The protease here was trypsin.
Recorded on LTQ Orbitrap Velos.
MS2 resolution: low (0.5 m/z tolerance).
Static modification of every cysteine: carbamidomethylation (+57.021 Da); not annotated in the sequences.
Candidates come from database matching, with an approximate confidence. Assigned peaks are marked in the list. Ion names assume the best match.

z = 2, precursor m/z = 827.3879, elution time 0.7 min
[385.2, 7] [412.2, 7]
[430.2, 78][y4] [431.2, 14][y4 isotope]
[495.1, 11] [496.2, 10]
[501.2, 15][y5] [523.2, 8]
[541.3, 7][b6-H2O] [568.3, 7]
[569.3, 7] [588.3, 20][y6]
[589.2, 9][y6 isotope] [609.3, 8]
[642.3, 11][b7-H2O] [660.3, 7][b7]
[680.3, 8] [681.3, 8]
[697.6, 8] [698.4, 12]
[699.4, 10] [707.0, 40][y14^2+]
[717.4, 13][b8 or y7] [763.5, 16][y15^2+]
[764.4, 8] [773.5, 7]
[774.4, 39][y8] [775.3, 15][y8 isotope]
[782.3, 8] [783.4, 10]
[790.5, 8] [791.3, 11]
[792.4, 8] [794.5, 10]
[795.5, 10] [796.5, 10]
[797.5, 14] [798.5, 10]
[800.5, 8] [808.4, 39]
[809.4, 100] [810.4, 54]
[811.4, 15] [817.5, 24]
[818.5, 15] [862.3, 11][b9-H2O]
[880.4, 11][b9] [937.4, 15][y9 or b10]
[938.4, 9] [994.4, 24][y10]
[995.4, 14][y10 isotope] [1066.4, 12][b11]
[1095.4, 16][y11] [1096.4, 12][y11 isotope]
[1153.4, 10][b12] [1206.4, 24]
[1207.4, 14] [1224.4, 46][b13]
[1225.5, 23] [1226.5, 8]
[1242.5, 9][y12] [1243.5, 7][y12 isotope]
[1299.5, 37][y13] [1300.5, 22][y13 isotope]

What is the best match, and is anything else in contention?
1) GAIIGM(ox)TGYGESAPADK: 99%

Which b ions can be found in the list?
b7, b9, b11, b12 and b13.

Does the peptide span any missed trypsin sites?
The peptide contains none.

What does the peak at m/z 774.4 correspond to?
The ion at m/z 774.4 is y8, corresponding to the last 8 residues (GESAPADK), charge 1+.